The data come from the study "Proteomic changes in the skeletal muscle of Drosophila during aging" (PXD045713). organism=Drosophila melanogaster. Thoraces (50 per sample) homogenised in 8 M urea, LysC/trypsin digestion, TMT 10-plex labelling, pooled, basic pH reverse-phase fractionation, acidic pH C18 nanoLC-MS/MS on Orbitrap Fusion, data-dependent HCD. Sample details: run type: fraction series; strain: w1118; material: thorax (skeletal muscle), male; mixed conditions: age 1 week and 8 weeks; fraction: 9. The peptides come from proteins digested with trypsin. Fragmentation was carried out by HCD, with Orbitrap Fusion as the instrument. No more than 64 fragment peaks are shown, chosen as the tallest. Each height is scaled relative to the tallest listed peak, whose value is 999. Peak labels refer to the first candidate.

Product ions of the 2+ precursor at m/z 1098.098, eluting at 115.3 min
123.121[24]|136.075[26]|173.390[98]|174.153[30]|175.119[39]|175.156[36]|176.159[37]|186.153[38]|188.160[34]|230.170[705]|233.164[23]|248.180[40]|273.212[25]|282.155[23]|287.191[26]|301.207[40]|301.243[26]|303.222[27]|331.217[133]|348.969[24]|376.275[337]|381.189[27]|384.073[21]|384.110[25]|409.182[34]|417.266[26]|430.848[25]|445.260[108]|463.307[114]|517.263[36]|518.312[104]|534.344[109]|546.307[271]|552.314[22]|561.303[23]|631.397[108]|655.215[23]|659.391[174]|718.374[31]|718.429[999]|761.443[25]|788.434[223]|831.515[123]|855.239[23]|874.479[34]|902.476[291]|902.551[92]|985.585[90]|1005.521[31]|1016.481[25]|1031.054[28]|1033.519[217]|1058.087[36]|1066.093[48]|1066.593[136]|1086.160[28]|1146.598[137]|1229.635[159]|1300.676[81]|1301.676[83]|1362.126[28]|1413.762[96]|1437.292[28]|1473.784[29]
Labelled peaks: y1 +K(tmt) (376.275), y2 +S (463.307), y3 +A (534.344), y5 +PS (718.429), y6 +L (831.515), y7 +A (902.551), b1 +(tmt)-T (331.217), b2 +N (445.260), b3 +T (546.307), b4 +I (659.391), b5 +E (788.434), b6 +N (902.476), b7 +M (1033.519), b8 +L (1146.598), y8-CH4SO (985.585), b7-NH3 (1016.481), b9-CH4SO (1229.635), b10-CH4SO (1300.676), b11-CH4SO (1413.762), a1 (303.222), a2 (417.266), a3 (518.312), a4 (631.397), a6 (874.479), a7 (1005.521), p-CH4SO(2+) (1066.093), whole tag (230.170), b10-CH4SO iso1 (1301.676)
Match: (tmt)-TNTIENMLM(ox)ALPSASK(tmt) 99%
Formula: C88[13C]8H165N21[15N]2O30S2; Calculated mass: 2194.1743 Da; From protein: IP18102p (CG17041, A2RVI0); Species: Drosophila melanogaster; Neutral mass: 2194.181 Da